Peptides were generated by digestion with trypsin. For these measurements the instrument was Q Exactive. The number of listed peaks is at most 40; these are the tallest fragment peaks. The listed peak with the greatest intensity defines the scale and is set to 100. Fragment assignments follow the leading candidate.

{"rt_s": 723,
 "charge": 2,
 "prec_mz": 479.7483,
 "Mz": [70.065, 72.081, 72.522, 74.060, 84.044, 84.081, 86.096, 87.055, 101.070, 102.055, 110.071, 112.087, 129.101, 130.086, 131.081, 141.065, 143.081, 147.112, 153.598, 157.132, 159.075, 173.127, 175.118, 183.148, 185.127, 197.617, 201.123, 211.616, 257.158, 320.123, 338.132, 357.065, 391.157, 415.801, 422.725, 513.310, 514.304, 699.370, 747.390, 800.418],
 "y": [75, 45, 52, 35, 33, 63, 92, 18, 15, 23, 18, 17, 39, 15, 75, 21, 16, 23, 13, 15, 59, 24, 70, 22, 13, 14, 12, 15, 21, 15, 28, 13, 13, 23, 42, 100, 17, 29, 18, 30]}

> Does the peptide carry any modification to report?
The answer is no.

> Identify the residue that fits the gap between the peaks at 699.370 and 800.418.
The step is 101.048; threonine (T) has residue mass 101.048 and matches it.

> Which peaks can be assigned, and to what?
70.065	imm(P)
74.060	imm(T)
84.044	imm(E-H2O)
86.096	imm(L/I)
101.070	imm(Q)
102.055	imm(E)
112.087	imm(R-NH3)
131.081	a2
141.065	b2-H2O
159.075	b2
175.118	y1
257.158	y4++
513.310	y4
699.370	y6
800.418	y7

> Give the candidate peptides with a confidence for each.
SATGEPLQR
Conf.: 95%
Competing matches: none

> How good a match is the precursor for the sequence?
Using the theoretical m/z of 479.7513, one obtains an error of -6.2 ppm.

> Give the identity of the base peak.
For m/z 513.310, the assignment is y4: the last 4 residues (PLQR), charge 1+.

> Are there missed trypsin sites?
No, none.

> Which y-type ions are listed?
y1, y4, y6 and y7.